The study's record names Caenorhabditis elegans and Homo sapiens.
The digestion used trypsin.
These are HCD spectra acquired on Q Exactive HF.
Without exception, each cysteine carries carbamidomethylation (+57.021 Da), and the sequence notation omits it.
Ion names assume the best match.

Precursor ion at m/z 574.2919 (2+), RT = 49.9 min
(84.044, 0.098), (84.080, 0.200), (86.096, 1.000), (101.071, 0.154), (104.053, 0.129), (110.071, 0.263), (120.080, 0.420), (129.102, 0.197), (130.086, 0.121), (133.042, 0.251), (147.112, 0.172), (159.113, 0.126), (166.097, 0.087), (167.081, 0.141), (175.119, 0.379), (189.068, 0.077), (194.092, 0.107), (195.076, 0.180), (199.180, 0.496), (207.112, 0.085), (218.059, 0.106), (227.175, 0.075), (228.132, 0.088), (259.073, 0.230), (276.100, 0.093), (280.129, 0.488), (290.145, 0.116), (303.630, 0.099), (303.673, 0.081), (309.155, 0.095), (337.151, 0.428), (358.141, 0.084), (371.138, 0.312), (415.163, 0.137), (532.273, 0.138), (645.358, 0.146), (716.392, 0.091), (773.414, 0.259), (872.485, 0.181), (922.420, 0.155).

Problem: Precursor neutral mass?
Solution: (m/z − 1.00728) × 2 = 1146.569 Da.

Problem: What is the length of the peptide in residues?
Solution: 10 residues.

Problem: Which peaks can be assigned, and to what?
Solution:
84.044,Imm-E-H2O
86.096,Imm-L/I
101.071,a1
104.053,Imm-M
175.119,y1
228.132,int(VGA)
259.073,b2-NH3
276.100,b2
290.145,y2
358.141,b3-NH3
415.163,b4-NH3
532.273,y4
645.358,y5
716.392,y6
773.414,y7
872.485,y8

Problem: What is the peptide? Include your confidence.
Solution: QM[Oxidation]VGALLEDR
Est. probability: 0.99
Close rivals: none close

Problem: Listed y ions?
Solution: y1, y2, y4, y5, y6, y7 and y8.

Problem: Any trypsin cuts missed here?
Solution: Missed sites: 0.

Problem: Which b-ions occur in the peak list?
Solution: b2.

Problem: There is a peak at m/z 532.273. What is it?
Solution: The m/z 532.273 peak is y4, meaning the last 4 residues (LEDR), charge 1+.